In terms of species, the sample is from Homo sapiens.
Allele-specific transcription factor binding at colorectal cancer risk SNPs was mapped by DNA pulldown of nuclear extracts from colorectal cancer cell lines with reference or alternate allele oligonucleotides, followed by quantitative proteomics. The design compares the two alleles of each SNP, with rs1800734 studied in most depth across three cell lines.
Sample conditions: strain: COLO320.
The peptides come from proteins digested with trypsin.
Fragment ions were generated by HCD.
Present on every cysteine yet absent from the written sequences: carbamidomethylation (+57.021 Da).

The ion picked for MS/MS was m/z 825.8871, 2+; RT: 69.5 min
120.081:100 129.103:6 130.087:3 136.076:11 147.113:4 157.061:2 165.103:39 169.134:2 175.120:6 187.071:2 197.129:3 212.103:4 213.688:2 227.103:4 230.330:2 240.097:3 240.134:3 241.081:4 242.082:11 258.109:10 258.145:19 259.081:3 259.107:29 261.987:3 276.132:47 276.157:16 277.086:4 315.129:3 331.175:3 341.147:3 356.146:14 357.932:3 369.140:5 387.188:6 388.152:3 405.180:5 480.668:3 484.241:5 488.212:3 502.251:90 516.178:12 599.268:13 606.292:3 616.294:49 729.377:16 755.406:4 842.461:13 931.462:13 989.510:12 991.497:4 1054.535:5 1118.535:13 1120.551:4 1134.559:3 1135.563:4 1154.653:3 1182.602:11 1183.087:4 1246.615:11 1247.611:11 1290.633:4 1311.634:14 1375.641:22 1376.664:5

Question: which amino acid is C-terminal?
K = lysine.

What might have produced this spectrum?
FQEGAEM(+15.99)LLNPEEK - secure, 99%

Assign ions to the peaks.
{"120.081": "imm F", "502.251": "y4", "616.294": "y5", "276.132": "b2", "259.107": "b2-NH3", "1375.641": "b12", "258.145": "y2-H2O", "729.377": "y6", "276.157": "y2", "356.146": "internal-PEE", "842.461": "y7", "1118.535": "y9", "599.268": "y5-NH3", "989.510": "y8", "1182.602": "y11-CH4SO", "1247.611": "y11 iso1", "1246.615": "y11", "258.109": "internal-QE", "129.103": "y1-H2O", "387.188": "y3-H2O", "484.241": "y4-H2O", "405.180": "b3", "212.103": "internal-NP", "147.113": "y1", "277.086": "internal-EM(+15.99)", "227.103": "internal-PE", "388.152": "b3-NH3", "341.147": "internal-NPE", "240.097": "internal-QE-H2O", "130.087": "y1-NH3", "315.129": "internal-QEG", "187.071": "internal-EG"}

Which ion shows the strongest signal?
The peak at m/z 120.081 is assigned to imm F, which represents the immonium ion of phenylalanine.